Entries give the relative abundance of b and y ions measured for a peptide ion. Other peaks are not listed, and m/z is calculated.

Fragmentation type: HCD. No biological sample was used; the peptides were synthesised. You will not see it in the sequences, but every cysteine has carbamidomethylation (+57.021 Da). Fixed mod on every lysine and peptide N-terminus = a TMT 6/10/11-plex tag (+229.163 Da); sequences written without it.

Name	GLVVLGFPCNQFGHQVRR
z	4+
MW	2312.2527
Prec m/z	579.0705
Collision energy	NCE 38
mass/charge,norm. int.,Ion
175.119,18,y1
287.192,4,b1
400.276,23,b2
430.288,1,y3
450.252,3,y7 2+
466.898,23,y11 3+
499.344,69,b3
514.281,3,y8 2+
515.921,2,y12 3+
558.347,3,y4
571.302,14,y9 2+
598.413,76,b4
651.318,23,y10 2+
699.844,100,y11 2+
711.497,9,b5
768.518,36,b6
773.378,10,y12 2+
801.889,40,y13 2+
858.431,12,y14 2+
915.586,2,b7

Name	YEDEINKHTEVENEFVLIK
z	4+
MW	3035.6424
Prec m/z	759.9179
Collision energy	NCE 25
mass/charge,norm. int.,Ion
245.184,1,y2 2+
301.726,4,y3 2+
351.260,2,y4 2+
376.276,38,y1
424.794,1,y5 2+
489.360,54,y2
573.298,3,b10 3+
602.444,60,y3
606.321,6,b11 3+
637.303,2,b3
649.335,8,b12 3+
675.869,2,b7 2+
687.349,10,b13 3+
701.512,26,y4
730.364,65,b14 3+
744.398,4,b8 2+
779.386,96,b15 3+
794.922,2,b9 2+
812.409,100,b16 3+
848.581,11,y5
850.104,36,b17 3+
859.443,3,b10 2+
887.799,5,b18 3+
908.978,4,b11 2+
973.499,5,b12 2+
977.623,2,y6
1030.521,3,b13 2+
1091.666,2,y7
1095.042,12,b14 2+
1168.576,12,b15 2+
1218.110,9,b16 2+
1220.709,1,y8
1274.652,3,b17 2+

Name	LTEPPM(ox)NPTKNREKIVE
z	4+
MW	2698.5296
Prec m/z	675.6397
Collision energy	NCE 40
mass/charge,norm. int.,Ion
148.060,2,y1
247.129,2,y2
343.254,28,b1
444.302,25,b2
491.977,9,y8 3+
501.811,2,y6 2+
558.010,18,y10 3+
558.832,2,y7 2+
573.345,100,b3
596.024,6,y11 3+
670.397,12,b4
677.387,2,y13 3+
709.738,4,y14 3+
717.471,2,y4
737.461,2,y8 2+
767.450,1,b5
787.985,2,y9 2+
836.512,16,y10 2+
846.513,2,y5
851.499,1,b16 3+
893.533,7,y11 2+

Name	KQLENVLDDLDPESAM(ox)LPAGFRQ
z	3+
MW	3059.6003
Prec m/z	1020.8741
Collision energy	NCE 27
mass/charge,norm. int.,Ion
303.178,4,y2
414.789,2,b3 2+
479.310,6,b4 2+
507.267,6,y4
536.332,9,b5 2+
578.305,2,y5
585.866,26,b6 2+
642.408,26,b7 2+
660.324,34,y12 2+
675.357,47,y6
699.922,34,b8 2+
717.838,4,y13 2+
757.435,45,b9 2+
788.441,9,y7
813.977,23,b10 2+
871.490,100,b11 2+
935.477,4,y8
984.538,4,b13 2+
1006.514,4,y9
1028.054,2,b14 2+
1063.573,2,b15 2+
1093.546,4,y10
1137.090,2,b16 2+
1193.632,4,b17 2+
1319.641,15,y12
1434.668,2,y13

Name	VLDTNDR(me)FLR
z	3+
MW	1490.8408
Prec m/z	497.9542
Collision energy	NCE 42
mass/charge,norm. int.,Ion
175.119,100,y1
288.203,23,y2
303.198,55,y4 2+
329.239,63,b1
360.711,6,y5 2+
417.733,5,y6 2+
435.271,43,y3
442.323,42,b2
468.257,67,y7 2+
525.770,5,y8 2+
529.296,16,b7 2+
557.350,85,b3
582.312,11,y9 2+
602.830,5,b8 2+
605.388,4,y4
658.397,11,b4
659.372,9,b9 2+
772.440,5,b5
887.467,10,b6

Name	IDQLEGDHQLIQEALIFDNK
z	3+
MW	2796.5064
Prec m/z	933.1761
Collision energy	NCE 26
mass/charge,norm. int.,Ion
376.276,7,y1
490.319,20,y2
569.291,7,b8 2+
605.346,20,y3
633.320,47,b9 2+
689.862,67,b10 2+
746.404,60,b11 2+
752.414,67,y4
810.433,40,b12 2+
865.498,47,y5
874.954,53,b13 2+
910.473,100,b14 2+
967.015,87,b15 2+
978.582,27,y6
1000.515,7,b7
1023.557,47,b16 2+
1049.619,20,y7
1097.091,13,b17 2+
1137.574,7,b8
1154.605,13,b18 2+
1178.662,13,y8
1306.720,20,y9
1419.804,13,y10

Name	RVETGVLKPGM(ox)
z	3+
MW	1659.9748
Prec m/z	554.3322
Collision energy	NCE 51
mass/charge,norm. int.,Ion
166.053,68,y1
193.639,50,b1 2+
223.075,89,y2
307.695,43,b3 2+
320.127,49,y3
358.219,12,b4 2+
386.729,100,b5 2+
436.264,51,b6 2+
485.340,11,b2
492.806,18,b7 2+
614.382,32,b3
715.430,9,b4
772.451,63,b5
871.520,53,b6
984.604,46,b7